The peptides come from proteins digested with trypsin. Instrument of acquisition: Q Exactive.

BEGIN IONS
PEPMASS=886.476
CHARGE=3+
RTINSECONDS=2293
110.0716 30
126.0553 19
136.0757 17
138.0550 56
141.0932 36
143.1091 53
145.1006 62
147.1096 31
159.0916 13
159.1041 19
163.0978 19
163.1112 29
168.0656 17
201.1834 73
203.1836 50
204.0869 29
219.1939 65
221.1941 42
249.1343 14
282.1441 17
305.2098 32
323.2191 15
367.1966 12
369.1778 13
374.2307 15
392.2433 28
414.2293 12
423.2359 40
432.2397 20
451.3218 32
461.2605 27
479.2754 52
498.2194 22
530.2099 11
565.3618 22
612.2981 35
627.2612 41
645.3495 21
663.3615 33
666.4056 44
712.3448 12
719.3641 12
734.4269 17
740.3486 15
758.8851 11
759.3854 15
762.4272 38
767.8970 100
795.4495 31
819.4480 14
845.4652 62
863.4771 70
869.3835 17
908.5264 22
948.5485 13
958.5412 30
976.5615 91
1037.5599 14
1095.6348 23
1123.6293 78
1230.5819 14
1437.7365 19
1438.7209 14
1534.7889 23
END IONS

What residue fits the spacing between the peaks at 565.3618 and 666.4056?
Taking the difference yields 101.0438, in agreement with threonine (T), residue mass 101.0477.

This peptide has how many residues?
Length: 19 residues.

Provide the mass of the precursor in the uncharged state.
By the relation M = (m/z − 1.00728) × 3, M is 2656.406 Da.

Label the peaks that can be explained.
767.8970 is y11++ | 976.5615 is b7 | 1123.6293 is b8 | 863.4771 is b6 | 845.4652 is b6-H2O | 479.2754 is b2 | 666.4056 is y3 | 627.2612 is int PPSSEE | 762.4272 is b5 | 663.3615 is b4 | 451.3218 is y1 | 305.2098 is tag ion | 795.4495 is y4 | 958.5412 is b7-H2O | 392.2433 is b1 | 461.2605 is b2-H2O | 1095.6348 is a8 | 1534.7889 is y11 | 565.3618 is y2 | 498.2194 is int PPSSE | 908.5264 is y5 | 645.3495 is b4-H2O | 1437.7365 is y10 | 282.1441 is int PPS | 759.3854 is y11-NH3++ | 369.1778 is int PPSS | 719.3641 is y10++ | 758.8851 is y11-H2O++ | 530.2099 is int PSSEE

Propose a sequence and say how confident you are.
  (itraq8)-SSPSVTLFPPSSEELETNK(itraq8) (99%)

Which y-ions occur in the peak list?
y1, y2, y3, y4, y5, y10 and y11.